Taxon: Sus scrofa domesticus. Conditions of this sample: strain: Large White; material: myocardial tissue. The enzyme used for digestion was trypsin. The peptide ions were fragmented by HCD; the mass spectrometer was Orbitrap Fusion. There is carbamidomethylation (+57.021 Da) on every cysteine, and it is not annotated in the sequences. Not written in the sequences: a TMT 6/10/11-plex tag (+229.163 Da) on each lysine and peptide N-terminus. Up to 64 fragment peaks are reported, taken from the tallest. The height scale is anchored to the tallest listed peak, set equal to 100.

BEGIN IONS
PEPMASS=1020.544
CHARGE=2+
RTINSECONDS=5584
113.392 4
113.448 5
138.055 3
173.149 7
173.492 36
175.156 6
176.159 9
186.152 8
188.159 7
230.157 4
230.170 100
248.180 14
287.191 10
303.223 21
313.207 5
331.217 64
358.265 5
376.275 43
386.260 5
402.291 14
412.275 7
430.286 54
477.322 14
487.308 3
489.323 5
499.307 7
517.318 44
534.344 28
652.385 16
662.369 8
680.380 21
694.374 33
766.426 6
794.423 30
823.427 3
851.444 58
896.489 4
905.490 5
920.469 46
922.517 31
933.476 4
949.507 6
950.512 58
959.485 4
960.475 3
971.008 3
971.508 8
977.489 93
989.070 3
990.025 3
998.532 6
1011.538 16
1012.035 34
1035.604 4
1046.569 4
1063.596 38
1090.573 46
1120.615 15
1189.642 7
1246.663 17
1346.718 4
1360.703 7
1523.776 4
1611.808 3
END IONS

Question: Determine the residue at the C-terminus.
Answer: Lysine, symbol K.

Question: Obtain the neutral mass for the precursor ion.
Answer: 2039.073 Da, which is the difference m/z − 1.00728 multiplied by 2.

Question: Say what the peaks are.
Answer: 230.170: tag ion, 977.489: y7, 331.217: b1, 950.512: b7, 851.444: b6, 430.286: b2, 920.469: y6, 1090.573: y8, 517.318: b3, 376.275: y1, 1063.596: b8, 1012.035: parent-NH3 2+, 694.374: y4, 922.517: a7, 794.423: b5, 534.344: y3, 303.223: a1, 680.380: b4, 1246.663: y10, 1011.538: parent-H2O 2+, 652.385: a4, 1120.615: b9, 402.291: a2, 477.322: y2, 662.369: b4-H2O, 412.275: b2-H2O, 1360.703: y11, 1189.642: y9, 499.307: b3-H2O, 766.426: a5, 358.265: y1-H2O, 489.323: a3, 959.485: y7-H2O, 1046.569: b8-NH3, 1523.776: y12, 1035.604: a8, 1346.718: b11

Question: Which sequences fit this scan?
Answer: TVSYNGVLGPECGTK - confident

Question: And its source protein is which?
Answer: Protein-glutamine gamma-glutamyltransferase 2 (TGM2, A0A0B8RZZ6), residues 513 to 527.